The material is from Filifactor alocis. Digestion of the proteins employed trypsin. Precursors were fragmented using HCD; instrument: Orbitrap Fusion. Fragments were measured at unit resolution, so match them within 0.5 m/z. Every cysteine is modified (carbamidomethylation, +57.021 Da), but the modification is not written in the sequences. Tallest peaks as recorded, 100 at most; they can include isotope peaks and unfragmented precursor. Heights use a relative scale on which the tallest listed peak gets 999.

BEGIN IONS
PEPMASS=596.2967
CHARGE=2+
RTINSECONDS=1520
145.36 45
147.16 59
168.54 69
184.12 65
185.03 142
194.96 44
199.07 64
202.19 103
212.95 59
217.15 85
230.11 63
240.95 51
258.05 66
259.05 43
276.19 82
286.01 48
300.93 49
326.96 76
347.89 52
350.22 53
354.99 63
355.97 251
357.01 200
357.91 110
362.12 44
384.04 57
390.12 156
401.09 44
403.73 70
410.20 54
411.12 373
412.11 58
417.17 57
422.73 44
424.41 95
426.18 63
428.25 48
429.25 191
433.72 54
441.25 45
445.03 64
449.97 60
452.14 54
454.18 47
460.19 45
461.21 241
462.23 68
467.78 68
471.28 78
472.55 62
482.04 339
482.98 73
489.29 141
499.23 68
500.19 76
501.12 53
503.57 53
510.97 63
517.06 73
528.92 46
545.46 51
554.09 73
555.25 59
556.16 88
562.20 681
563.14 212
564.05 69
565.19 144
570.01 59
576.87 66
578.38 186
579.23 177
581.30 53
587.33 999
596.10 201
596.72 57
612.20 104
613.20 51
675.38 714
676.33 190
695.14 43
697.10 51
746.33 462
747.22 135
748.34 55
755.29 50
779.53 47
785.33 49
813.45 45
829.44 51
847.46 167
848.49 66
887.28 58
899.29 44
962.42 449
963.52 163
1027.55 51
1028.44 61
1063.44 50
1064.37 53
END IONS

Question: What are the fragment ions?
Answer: 147.16 = y1, 276.19 = y2, 390.12 = y3, 461.21 = y4, 562.20 = y5, 675.38 = y6, 746.33 = y7, 847.46 = y8, 424.41 = y8^2+, 962.42 = y9, 482.04 = y9^2+, 1063.44 = y10, 230.11 = b2, 258.05 = y2-H2O, 829.44 = y8-H2O, 212.95 = b2-NH3, 429.25 = b4-NH3, 499.23 = b5-H2O, 500.19 = b5-NH3, 612.20 = b6-H2O, 785.33 = b8-NH3, 1028.44 = b10-NH3, 202.19 = a2, 587.33 = precursor-H2O^2+, 462.23 = y4 iso1, 563.14 = y5 iso1, 676.33 = y6 iso1, 747.22 = y7 iso1, 848.49 = y8 iso1, 963.52 = y9 iso1

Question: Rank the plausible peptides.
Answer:
1. QTDTALTANEK, probability 0.99

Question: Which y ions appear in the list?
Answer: y1, y2, y3, y4, y5, y6, y7, y8, y9 and y10.

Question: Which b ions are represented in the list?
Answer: b2.